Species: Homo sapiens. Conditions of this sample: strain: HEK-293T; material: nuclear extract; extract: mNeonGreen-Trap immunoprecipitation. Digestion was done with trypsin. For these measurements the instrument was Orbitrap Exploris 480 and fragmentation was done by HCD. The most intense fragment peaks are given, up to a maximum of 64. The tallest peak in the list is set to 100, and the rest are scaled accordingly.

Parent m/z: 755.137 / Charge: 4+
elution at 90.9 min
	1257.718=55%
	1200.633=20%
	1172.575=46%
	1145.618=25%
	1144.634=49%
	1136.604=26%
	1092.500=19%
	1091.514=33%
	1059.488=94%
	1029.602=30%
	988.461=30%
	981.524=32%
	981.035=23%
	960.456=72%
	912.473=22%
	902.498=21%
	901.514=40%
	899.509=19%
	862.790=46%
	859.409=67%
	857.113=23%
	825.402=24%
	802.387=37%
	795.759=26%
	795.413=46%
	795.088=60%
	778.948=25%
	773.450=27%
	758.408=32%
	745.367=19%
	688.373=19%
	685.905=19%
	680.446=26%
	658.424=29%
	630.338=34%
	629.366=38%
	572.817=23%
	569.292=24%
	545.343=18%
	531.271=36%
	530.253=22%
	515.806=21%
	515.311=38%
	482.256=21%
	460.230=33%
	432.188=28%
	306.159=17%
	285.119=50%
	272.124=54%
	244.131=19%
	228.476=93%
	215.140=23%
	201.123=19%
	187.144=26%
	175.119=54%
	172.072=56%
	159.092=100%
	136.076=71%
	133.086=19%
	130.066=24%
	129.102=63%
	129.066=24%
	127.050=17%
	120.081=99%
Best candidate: (+42.01)-AGNFWQSSHYLQWILDKQDLLKER
Assignment confidence: 99%
Alternative assignments: none found
Modified residues: acetylation on the N-terminus; Intensity explained: 40%; Backbone bonds with an ion: 16 of 23; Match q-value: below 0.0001; From protein: Cyclin-C (CCNC, P24863); Location: 2-25
Peak annotations: F immonium = 120.081, Y immonium = 136.076, W immonium = 159.092, y1 = 175.119, b3 = 285.119, b4 = 432.188, y8^2 = 515.311, y4 = 545.343, y9^2 = 572.817, y10^2 = 629.366, y5 = 658.424, y11^2 = 685.905, y6 = 773.450, y12^2 = 778.948, y20^3 = 862.790, y14^2 = 899.509, y7 = 901.514, y15^2 = 981.035, y8 = 1029.602, y18^2 = 1136.604, y9 = 1144.634, y19^2 = 1200.633, y10 = 1257.718